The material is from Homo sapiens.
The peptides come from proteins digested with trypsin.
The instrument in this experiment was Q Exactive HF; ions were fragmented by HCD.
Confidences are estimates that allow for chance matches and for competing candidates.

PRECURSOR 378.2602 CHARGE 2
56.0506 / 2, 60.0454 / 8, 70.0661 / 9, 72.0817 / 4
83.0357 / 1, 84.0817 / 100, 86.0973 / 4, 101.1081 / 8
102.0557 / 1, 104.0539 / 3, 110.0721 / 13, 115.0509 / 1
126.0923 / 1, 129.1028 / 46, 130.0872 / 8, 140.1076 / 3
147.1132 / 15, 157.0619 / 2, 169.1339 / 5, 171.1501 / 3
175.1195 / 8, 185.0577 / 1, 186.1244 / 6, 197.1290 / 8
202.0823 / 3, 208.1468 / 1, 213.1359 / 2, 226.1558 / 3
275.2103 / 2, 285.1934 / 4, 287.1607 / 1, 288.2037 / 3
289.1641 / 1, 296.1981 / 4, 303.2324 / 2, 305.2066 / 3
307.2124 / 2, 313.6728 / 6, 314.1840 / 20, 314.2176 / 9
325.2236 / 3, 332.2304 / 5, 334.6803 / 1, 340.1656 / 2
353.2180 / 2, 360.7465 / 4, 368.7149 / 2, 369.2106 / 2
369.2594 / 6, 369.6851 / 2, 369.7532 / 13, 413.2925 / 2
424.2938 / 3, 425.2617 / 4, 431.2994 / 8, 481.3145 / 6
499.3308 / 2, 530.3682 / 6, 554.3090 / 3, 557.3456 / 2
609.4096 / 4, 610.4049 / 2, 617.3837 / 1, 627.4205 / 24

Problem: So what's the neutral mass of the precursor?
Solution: The neutral mass is 754.506 Da, from (m/z − 1.00728) × 2.

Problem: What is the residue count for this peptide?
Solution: It has 7 residues.

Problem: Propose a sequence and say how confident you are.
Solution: KPVVGKK
P(correct): 0.99

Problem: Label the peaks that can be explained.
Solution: 70.0661 is P immonium | 72.0817 is V immonium | 84.0817 is K-NH3 immonium | 101.1081 is a1 | 129.1028 is y1-H2O | 130.0872 is y1-NH3 | 147.1132 is y1 | 208.1468 is b2-H2O | 226.1558 is b2 | 275.2103 is y2 | 285.1934 is int(VGK) | 296.1981 is int(PVV) | 305.2066 is b6(2+) | 307.2124 is b3-H2O | 314.2176 is y6(2+) | 325.2236 is b3 | 332.2304 is y3 | 353.2180 is int(PVVG) | 369.2594 is precursor-H2O(2+) | 424.2938 is b4 | 431.2994 is y4 | 481.3145 is b5 | 530.3682 is y5 | 609.4096 is b6 | 627.4205 is y6

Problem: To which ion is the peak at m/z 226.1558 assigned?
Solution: m/z 226.1558 is assigned as b2, that is, the first 2 residues (KP), charge 1+.

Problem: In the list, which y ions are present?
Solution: y1, y2, y3, y4, y5 and y6.

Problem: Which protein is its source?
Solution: Large ribosomal subunit protein uL4 (RPL4, P36578), residues 375 to 381.

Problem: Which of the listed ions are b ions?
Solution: b2, b3, b4, b5 and b6.